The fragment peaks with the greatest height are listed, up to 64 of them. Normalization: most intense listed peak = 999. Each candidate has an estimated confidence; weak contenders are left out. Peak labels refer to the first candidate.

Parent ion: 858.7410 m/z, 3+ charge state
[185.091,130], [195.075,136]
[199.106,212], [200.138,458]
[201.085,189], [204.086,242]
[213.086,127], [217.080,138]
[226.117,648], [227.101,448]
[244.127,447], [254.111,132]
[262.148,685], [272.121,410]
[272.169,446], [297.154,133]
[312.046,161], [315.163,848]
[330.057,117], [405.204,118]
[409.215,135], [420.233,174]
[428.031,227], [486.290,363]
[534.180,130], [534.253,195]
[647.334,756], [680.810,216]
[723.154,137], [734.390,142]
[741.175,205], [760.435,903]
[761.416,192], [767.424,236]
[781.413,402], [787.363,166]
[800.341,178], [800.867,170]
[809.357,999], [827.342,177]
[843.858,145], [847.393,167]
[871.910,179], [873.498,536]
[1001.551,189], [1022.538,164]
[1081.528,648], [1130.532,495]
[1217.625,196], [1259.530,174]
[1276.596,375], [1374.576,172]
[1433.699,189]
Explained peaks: 405.20 [y3+], 534.25 [y4+], 647.33 [y5+], 873.50 [y7+], 1001.55 [y8+], 1217.63 [y10+], 1433.70 [y12+], 871.91 [y15++], 1130.53 [y19++], 200.14 [b2+], 315.16 [b3+], 1081.53 [y19-H3PO4++], 297.15 [b3-H2O+], 734.39 [b7-H3PO4+]
Plausible peptides:
#1 AKDPPRS[Phospho]PPDSESEQLLLETER	secure
Chemical formula: C105H173N30O43P | Mass error: +0.1 ppm | Matched intensity: 32% | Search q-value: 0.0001 | Neutral mass: 2573.201 Da | Order not shown by the fragments: A1-K2, P4-S7, P8-D10, S11-E12, S13-E14, T20-R22

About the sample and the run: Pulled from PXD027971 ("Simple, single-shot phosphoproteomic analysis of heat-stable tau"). Species in the dataset: Macaca mulatta and Rattus norvegicus. Recorded for this sample: material: dorsolateral prefrontal cortex; time: 7 years of age; age group: young; extract: heat-stable fraction, TiO2 phosphopeptide enrichment. Proteins were subjected to digestion with trypsin. The peptides were measured on Q Exactive.